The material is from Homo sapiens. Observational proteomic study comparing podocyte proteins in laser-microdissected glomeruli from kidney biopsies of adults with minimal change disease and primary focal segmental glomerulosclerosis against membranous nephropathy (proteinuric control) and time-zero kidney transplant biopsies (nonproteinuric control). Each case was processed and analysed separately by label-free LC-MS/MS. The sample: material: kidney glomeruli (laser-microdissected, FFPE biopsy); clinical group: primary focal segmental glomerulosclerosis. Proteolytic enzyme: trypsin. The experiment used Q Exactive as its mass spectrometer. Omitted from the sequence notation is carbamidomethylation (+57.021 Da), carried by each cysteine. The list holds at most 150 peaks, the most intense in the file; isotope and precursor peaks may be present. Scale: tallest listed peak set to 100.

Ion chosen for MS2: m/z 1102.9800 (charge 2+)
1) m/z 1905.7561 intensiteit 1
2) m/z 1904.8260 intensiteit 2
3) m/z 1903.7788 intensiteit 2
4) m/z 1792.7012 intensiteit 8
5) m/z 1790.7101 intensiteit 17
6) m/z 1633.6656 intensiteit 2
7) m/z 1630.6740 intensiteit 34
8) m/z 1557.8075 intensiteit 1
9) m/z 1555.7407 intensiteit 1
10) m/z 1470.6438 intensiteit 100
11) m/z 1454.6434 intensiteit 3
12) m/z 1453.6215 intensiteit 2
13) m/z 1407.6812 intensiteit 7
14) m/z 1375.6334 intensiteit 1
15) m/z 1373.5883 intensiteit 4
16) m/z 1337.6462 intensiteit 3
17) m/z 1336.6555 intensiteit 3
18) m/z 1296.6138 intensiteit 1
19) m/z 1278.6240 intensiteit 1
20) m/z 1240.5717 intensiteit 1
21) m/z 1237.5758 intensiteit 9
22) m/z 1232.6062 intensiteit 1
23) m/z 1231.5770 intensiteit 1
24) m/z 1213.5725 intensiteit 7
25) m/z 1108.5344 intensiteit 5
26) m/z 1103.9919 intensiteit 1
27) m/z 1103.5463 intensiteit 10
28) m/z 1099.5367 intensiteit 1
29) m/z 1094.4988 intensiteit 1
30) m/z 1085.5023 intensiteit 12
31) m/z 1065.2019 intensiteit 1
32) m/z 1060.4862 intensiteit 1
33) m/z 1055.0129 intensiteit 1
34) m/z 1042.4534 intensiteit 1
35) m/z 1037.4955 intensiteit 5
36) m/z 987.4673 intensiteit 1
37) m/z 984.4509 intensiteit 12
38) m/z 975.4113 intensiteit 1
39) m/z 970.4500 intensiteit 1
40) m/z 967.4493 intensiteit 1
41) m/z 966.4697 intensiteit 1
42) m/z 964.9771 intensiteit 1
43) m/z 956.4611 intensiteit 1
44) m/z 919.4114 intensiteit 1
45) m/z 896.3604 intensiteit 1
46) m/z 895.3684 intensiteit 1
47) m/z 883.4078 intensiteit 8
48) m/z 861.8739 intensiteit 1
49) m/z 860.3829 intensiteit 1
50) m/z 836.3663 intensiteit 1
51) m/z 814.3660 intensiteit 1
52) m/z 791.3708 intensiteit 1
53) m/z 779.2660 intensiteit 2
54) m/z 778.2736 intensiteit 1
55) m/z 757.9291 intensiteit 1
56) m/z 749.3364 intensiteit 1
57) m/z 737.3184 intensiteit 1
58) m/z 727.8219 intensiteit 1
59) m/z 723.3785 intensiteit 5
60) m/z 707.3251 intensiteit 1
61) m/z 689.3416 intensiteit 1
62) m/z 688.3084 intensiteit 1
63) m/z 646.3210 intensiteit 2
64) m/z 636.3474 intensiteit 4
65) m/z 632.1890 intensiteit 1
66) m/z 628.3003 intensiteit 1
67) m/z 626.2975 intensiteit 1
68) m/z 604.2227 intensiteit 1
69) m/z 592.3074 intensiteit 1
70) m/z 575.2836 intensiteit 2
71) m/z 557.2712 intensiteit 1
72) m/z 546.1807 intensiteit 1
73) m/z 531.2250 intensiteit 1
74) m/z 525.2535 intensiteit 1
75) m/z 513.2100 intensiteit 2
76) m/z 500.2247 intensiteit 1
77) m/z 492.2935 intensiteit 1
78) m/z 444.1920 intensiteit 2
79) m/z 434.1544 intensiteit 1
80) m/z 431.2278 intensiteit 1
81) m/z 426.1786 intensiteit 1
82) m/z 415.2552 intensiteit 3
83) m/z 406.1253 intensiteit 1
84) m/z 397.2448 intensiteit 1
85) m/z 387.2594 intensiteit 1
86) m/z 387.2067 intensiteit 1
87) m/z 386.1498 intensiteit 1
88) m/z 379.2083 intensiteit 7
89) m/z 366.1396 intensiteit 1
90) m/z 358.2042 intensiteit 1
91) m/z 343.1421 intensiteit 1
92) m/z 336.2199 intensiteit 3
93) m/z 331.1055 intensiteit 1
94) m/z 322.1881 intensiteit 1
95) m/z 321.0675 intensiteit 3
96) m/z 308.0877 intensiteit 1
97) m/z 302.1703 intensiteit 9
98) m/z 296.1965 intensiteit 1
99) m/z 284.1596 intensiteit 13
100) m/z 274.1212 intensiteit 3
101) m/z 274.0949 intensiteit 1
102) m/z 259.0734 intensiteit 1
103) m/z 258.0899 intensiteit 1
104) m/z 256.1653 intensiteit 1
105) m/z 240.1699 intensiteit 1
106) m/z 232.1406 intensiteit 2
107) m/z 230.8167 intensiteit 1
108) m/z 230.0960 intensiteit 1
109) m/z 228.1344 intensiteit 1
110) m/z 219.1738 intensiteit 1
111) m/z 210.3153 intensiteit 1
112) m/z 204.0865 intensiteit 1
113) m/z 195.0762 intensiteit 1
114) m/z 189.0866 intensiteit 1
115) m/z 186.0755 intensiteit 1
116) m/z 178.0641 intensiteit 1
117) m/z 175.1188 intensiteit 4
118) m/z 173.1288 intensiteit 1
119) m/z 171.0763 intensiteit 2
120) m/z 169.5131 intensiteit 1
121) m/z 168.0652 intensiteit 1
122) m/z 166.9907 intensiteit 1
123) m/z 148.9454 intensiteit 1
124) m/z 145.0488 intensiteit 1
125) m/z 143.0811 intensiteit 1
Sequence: TSILCCPCQTTCSGSLGFR
Match confidence: 99%
Formula: C88H145N27O31S4 | Calculated monoisotopic mass: 2203.9483 Da | Bond coverage: 16 of 18 | Species: Homo sapiens | Residues the ladder does not order: T1-S2, G14-S15
Assigned peaks:
y1: 175.1188
y2: 322.1881
y3: 379.2083
y4: 492.2935
y6: 636.3474
y7: 723.3785
y8: 883.4078
y9: 984.4509
y10: 1085.5023
y11: 1213.5725
y12: 1373.5883
y13: 1470.6438
y14: 1630.6740
y15: 1790.7101
y16: 1903.7788
b2: 189.0866
b3: 302.1703
b4: 415.2552
b5: 575.2836
y13-17: 1453.6215
b2-18: 171.0763
b3-18: 284.1596
b4-18: 397.2448
b5-18: 557.2712
b7-18: 814.3660
a4: 387.2594
int. CP-28: 230.0960
int. CP: 258.0899
int. LC: 274.1212
int. CC: 321.0675
int. PCQ: 386.1498
int. ILC: 387.2067
int. LCC: 434.1544
int. CPCQ: 546.1807